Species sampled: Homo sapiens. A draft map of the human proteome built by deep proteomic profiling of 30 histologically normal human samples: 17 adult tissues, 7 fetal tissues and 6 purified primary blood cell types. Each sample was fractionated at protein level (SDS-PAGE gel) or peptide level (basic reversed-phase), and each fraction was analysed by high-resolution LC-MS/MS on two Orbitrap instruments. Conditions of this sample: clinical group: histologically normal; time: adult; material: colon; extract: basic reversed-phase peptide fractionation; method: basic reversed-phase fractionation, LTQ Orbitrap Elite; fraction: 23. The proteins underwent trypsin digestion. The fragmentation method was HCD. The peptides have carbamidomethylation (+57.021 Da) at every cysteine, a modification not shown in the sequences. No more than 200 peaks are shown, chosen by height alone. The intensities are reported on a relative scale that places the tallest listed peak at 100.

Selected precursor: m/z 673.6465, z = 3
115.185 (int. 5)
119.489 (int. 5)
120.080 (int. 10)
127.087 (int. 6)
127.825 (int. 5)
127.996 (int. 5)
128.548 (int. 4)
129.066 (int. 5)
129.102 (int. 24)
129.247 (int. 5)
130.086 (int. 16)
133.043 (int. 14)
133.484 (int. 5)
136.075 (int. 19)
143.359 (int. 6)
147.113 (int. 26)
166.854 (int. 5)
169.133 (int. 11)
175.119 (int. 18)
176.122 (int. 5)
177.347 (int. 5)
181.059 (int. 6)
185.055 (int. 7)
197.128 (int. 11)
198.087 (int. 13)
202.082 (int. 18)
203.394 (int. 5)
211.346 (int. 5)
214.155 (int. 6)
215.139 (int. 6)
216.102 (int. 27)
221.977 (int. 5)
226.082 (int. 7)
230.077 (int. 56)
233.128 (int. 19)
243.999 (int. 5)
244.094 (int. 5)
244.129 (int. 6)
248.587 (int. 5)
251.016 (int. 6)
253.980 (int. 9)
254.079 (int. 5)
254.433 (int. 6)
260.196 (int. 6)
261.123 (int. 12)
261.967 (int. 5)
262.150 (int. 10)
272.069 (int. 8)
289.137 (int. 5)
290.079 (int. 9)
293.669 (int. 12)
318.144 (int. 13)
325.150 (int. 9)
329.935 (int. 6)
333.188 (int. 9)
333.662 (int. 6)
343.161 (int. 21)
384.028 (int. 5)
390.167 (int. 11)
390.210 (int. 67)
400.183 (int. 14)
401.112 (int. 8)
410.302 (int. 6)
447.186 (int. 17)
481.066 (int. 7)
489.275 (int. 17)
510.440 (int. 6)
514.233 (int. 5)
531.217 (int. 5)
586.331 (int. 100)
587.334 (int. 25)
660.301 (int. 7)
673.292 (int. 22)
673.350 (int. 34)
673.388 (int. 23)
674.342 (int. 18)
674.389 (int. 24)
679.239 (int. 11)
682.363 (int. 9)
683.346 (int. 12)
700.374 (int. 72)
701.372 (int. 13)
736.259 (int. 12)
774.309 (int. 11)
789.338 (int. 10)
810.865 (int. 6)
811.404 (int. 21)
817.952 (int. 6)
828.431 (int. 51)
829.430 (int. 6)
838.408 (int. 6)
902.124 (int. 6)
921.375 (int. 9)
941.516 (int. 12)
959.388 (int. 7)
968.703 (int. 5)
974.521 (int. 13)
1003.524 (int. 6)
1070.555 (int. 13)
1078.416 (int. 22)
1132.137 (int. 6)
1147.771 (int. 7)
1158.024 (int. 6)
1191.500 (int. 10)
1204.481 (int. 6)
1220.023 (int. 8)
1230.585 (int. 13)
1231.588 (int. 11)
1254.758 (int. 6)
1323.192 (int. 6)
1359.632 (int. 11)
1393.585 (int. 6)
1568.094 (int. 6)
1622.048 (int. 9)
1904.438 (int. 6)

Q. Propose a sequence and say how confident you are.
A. NDIGPYECEIQNPVGASR
Probability: 0.99

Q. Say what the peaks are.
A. 586.331 y_6, 700.374 y_7, 390.210 y_4, 230.077 b_2, 828.431 y_8, 587.334 y_6 M+1, 1078.416 b_9, 343.161 b_3, 811.404 y_8-NH3, 233.128 int PY-CO, 136.075 imm(Y), 202.082 a_2, 175.119 y_1, 489.275 y_5, 447.186 int GPYE, 400.183 b_4, 133.043 imm(C(cam)), 701.372 y_7 M+1, 1070.555 y_10, 318.144 int GPY, 1230.585 y_11, 683.346 y_7-NH3, 293.669 y_6++, 941.516 y_9, 261.123 int PY, 390.167 int PYE, 1359.632 y_12, 679.239 int PYECE, 169.133 int PV-CO, 1231.588 y_11 M+1, 197.128 int PV, 262.150 y_2, 789.338 b_7, 1191.500 b_10, 682.363 y_7-H2O, 290.079 int EC, 325.150 b_3-H2O, 333.188 y_3, 272.069 int EC-H2O, 660.301 b_6, 829.430 y_8 M+1, 176.122 y_1 M+1, 129.066 int GA

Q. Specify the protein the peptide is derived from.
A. Cell adhesion molecule CEACAM7 (CEACAM7, Q14002), residues 209 to 226.